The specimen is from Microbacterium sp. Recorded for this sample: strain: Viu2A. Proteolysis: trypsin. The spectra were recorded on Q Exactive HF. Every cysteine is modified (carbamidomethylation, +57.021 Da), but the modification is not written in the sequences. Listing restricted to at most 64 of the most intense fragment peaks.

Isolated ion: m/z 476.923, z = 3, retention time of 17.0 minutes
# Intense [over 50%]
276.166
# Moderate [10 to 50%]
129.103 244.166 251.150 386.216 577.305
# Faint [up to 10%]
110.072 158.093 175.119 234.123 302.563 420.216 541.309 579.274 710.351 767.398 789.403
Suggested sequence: TERPRPLTSDTR (0.90)
Formula: C58H101N21O21 | Bond coverage: 4 of 11 | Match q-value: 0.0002 | Order not shown by the fragments: T1-R5, P6-L7, T8-D10
Fragment annotation: 175.119 y1, 276.166 y2, 579.274 y5, 789.403 y7, 577.305 b10^2+, 158.093 y1-NH3